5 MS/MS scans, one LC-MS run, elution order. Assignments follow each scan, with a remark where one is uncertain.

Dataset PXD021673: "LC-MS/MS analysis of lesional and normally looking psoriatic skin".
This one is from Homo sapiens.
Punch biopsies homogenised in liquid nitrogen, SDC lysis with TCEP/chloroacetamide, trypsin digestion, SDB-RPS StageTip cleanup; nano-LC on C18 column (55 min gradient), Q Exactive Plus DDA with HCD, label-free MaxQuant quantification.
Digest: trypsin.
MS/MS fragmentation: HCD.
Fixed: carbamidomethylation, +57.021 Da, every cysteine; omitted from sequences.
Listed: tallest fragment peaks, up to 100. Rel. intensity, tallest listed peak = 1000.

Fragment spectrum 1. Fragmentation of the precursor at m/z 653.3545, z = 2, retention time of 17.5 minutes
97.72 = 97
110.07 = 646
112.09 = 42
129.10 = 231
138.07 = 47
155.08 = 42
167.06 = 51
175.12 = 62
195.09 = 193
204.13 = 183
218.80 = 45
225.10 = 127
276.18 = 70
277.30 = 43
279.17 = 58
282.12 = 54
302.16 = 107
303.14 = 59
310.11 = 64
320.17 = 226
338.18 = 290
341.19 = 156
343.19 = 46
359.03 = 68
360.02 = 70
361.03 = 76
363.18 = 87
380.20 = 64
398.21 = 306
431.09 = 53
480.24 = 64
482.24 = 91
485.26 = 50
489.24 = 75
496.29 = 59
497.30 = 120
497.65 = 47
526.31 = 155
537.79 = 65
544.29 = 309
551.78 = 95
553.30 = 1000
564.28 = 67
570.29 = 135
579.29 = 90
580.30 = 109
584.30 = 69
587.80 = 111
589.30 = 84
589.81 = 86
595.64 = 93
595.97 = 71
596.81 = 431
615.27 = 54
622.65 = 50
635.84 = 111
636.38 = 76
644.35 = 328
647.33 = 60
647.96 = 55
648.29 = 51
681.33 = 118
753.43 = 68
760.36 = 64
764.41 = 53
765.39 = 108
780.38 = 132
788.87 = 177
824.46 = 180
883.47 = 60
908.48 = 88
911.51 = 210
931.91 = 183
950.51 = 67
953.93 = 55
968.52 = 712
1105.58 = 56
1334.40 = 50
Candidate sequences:
1) LSHGSAQVKGHGK: near certain
Protein match: Hemoglobin subunit alpha (HBA1, P69905)
Marked peaks: 110.07 (immonium H) | 129.10 (y1-H2O) | 195.09 (int(HG)) | 204.13 (y2) | 225.10 (int(SH)) | 282.12 (int(SHG)) | 320.17 (b3-H2O) | 338.18 (b3) | 341.19 (y3) | 380.20 (y4-H2O) | 398.21 (y4) | 482.24 (b5) | 526.31 (y5) | 544.29 (y11-H2O++) | 551.78 (b11++) | 553.30 (y11++) | 580.30 (b12++) | 587.80 (y12-H2O++) | 596.81 (y12++) | 644.35 (prec-H2O++) | 681.33 (b7) | 753.43 (y7) | 824.46 (y8) | 908.48 (b9) | 911.51 (y9) | 950.51 (y10-H2O) | 968.52 (y10) | 1105.58 (y11)

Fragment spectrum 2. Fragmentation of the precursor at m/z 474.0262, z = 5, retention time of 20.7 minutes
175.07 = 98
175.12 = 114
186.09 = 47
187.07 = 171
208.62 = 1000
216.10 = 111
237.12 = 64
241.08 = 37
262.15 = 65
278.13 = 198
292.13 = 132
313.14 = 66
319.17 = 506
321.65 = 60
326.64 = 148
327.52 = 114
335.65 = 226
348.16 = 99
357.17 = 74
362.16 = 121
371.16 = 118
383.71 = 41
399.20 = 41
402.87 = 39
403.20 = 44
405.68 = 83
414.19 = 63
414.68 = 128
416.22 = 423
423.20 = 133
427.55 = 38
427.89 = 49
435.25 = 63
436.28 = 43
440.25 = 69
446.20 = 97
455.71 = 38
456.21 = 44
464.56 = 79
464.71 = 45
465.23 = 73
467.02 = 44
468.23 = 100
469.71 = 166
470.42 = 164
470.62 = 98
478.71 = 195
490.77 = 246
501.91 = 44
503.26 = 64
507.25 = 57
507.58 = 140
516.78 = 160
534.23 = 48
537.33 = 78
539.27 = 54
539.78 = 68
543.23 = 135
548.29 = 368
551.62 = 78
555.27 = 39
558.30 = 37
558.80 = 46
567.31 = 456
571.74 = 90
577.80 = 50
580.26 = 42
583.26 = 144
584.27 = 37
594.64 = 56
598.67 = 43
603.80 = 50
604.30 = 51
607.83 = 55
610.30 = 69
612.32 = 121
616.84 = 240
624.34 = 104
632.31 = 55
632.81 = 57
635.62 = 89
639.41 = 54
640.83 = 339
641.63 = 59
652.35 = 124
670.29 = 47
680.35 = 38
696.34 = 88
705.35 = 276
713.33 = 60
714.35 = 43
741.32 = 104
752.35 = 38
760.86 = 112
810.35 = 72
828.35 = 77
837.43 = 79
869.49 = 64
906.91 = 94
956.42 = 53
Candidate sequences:
1) DSSRHSASQEGQDTIRGHPGSR as its M+1 isotope: near certain
Protein match: Filaggrin (FLG, P20930)
Marked peaks: 175.07 (a2) | 175.12 (y1) | 186.09 (int(GQ)) | 187.07 (int(EG)) | 208.62 (y4++) | 216.10 (int(SQ)) | 262.15 (y2) | 292.13 (b5++) | 319.17 (y3) | 326.64 (b6-H2O++) | 327.52 (y9+++) | 335.65 (b6++) | 362.16 (b7-H2O++) | 371.16 (b7++) | 383.71 (y7++) | 399.20 (y4-NH3) | 405.68 (b8-H2O++) | 414.68 (b8++) | 416.22 (y4) | 427.55 (y12+++) | 427.89 (y12+++ iso1) | 440.25 (y8++) | 446.20 (b4) | 469.71 (b9-H2O++) | 470.42 (prec-NH3^5) | 470.62 (prec-NH3^5 iso1) | 478.71 (b9++) | 490.77 (y9++) | 534.23 (b10-H2O++) | 539.78 (y10-NH3++) | 543.23 (b10++) | 548.29 (y10++) | 571.74 (b11++) | 583.26 (b5) | 603.80 (y11-NH3++) | 604.30 (y11-NH3++ iso1) | 610.30 (y6) | 612.32 (y11++) | 632.31 (y12-NH3++) | 632.81 (y12-NH3++ iso1) | 640.83 (y12++) | 670.29 (b6) | 696.34 (y13-H2O++) | 705.35 (y13++) | 713.33 (a7) | 741.32 (b7) | 760.86 (y14-NH3++) | 810.35 (b8-H2O) | 828.35 (b8) | 906.91 (b17++) | 956.42 (b9)

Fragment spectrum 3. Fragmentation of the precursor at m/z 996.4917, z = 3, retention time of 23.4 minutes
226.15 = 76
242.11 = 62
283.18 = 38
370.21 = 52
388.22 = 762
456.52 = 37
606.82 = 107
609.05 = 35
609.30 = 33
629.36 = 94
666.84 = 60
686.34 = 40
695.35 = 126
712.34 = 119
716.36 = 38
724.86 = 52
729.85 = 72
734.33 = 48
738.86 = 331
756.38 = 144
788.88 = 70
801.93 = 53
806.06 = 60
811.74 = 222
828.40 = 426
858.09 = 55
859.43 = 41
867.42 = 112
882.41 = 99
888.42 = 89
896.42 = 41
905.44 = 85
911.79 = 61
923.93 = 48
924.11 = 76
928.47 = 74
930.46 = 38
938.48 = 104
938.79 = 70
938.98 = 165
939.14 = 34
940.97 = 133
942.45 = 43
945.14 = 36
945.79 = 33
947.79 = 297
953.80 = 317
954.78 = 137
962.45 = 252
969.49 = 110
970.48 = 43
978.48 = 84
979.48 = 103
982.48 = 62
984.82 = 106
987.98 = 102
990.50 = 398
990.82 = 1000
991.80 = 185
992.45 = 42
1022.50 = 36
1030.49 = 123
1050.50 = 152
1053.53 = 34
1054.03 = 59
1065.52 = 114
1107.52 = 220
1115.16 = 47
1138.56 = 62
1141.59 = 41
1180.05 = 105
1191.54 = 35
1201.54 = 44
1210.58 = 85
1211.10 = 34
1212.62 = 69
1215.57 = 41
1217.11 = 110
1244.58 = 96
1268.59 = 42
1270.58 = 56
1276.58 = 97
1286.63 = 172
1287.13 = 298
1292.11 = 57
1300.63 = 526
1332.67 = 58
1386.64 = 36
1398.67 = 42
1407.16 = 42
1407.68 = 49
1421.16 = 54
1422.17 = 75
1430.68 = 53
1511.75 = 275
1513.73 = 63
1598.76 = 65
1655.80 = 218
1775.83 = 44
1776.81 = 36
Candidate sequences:
1) GPAGERGSP[Oxidation]GPAGPKGSP[Oxidation]GEAGRP[Oxidation]GEAGLP[Oxidation]GAK: likely
Marked peaks: 226.15 (int(PK)) | 242.11 (int(P[Oxidation]GA)) | 283.18 (int(GPK)) | 370.21 (y4-H2O) | 388.22 (y4) | 606.82 (y13++) | 629.36 (y7) | 666.84 (b15++) | 686.34 (b16-H2O++) | 695.35 (b16++) | 712.34 (b8) | 729.85 (b17-H2O++) | 738.86 (b17++) | 756.38 (y16++) | 828.40 (y18++) | 882.41 (b10) | 888.42 (b20++) | 923.93 (b21++) | 928.47 (y10) | 940.97 (y20++) | 962.45 (b11-NH3) | 969.49 (y21++) | 990.50 (prec-H2O+++) | 990.82 (prec-NH3+++) | 1022.50 (a12) | 1030.49 (b23++) | 1050.50 (b12) | 1053.53 (y23++) | 1054.03 (y23++ iso1) | 1107.52 (b13) | 1138.56 (y25++) | 1141.59 (y12) | 1180.05 (b26++) | 1210.58 (y27++) | 1212.62 (y13) | 1215.57 (b27++) | 1292.11 (b29-NH3++) | 1300.63 (b29++) | 1332.67 (b15) | 1398.67 (y15) | 1421.16 (b32++) | 1511.75 (y16) | 1598.76 (y17) | 1655.80 (y18) | 1775.83 (b20)

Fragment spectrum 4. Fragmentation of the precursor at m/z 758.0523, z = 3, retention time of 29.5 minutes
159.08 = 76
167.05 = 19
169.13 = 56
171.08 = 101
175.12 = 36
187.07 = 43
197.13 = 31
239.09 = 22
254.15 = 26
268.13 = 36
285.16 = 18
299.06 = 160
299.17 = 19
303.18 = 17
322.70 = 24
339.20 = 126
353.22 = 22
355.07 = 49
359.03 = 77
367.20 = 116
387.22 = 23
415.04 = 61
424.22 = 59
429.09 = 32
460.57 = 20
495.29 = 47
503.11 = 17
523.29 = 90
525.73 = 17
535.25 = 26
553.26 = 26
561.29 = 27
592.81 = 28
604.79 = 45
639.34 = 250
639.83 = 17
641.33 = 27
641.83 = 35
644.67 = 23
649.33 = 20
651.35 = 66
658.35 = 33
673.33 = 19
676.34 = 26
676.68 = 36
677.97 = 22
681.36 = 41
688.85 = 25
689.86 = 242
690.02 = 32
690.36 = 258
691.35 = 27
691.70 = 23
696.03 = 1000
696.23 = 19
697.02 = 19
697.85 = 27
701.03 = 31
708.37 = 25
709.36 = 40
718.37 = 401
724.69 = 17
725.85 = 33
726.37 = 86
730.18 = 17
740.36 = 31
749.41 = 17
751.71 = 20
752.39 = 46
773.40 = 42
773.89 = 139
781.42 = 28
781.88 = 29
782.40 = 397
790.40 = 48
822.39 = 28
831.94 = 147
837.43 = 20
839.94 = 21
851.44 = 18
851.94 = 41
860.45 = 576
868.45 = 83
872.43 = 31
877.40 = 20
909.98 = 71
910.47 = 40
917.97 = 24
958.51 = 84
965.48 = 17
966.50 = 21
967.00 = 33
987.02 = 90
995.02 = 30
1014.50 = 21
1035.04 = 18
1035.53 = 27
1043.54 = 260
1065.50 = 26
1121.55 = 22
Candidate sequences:
1) GEP[Oxidation]GPVGVQGPPGPAGEEGKRGAR: likely
Marked peaks: 159.08 (a2) | 169.13 (int(PV-CO)) | 171.08 (int(P[Oxidation]G)) | 175.12 (y1) | 187.07 (b2) | 197.13 (int(PV)) | 254.15 (int(GPV)) | 268.13 (int(P[Oxidation]GP)) | 285.16 (int(GVQ)) | 303.18 (y3) | 322.70 (y6++) | 353.22 (int(PVGV)) | 367.20 (int(P[Oxidation]GPV)) | 387.22 (y7++) | 424.22 (int(P[Oxidation]GPVG)) | 523.29 (int(P[Oxidation]GPVGV)) | 535.25 (b6-H2O) | 553.26 (b6) | 592.81 (y12++) | 641.33 (y13++) | 641.83 (y13++ iso1) | 658.35 (y21+++) | 681.36 (y14-NH3++) | 689.86 (y14++) | 690.36 (y14++ iso1) | 691.35 (b8-H2O) | 696.03 (y22+++) | 709.36 (b8) | 718.37 (y15++) | 752.39 (prec-NH3+++) | 773.40 (y16-H2O++) | 773.89 (y16-NH3++) | 782.40 (y16++) | 831.94 (y17++) | 851.44 (y18-H2O++) | 851.94 (y18-NH3++) | 860.45 (y18++) | 877.40 (b10-NH3) | 909.98 (y19++) | 958.51 (y20++) | 987.02 (y21++) | 1035.04 (y22-NH3++) | 1035.53 (y22-NH3++ iso1) | 1043.54 (y22++)

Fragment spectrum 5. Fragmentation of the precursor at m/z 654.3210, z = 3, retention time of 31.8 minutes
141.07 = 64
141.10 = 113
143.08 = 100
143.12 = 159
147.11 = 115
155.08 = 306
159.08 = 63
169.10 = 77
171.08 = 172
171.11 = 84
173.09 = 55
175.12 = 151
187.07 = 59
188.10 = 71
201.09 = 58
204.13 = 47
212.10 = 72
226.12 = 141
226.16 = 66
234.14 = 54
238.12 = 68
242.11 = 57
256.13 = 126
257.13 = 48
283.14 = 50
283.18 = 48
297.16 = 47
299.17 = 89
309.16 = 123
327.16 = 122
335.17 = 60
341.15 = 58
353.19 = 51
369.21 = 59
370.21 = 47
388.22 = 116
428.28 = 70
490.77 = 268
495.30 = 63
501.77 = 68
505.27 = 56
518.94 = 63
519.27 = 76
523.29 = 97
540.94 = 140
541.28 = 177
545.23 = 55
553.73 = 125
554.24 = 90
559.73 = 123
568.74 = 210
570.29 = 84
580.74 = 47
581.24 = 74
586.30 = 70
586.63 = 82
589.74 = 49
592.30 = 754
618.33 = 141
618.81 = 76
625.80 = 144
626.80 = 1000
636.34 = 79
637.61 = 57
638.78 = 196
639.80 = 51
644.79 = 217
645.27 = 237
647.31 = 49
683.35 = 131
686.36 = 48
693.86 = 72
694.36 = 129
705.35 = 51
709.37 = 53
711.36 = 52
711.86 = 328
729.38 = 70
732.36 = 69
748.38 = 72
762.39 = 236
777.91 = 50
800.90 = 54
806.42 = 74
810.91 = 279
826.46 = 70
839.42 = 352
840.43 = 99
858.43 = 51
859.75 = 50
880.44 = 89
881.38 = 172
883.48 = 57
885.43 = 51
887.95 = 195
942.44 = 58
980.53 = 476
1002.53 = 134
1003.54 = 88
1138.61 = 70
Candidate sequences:
1) GEPGPTGLP[Oxidation]GPP[Oxidation]GERGGPGSR: long shot
2) GEPGPTGLP[Oxidation]GPPGERGGP[Oxidation]GSR: long shot
3) GEPGPTGLPGPP[Oxidation]GERGGP[Oxidation]GSR: long shot
Positional isomers that this scan does not fully resolve.
Marked peaks for the leading candidate: 159.08 (a2) | 175.12 (y1) | 187.07 (b2) | 212.10 (int(GGP)) | 242.11 (int(PGS)) | 256.13 (a3) | 257.13 (y6-NH3++) | 335.17 (y7-NH3++) | 341.15 (b4) | 369.21 (int(PTGL)) | 570.29 (y12++) | 592.30 (y19+++) | 626.80 (y13++) | 683.35 (y14++) | 686.36 (y7) | 711.86 (y15++) | 762.39 (y16++) | 810.91 (y17++) | 839.42 (y18++) | 887.95 (y19++)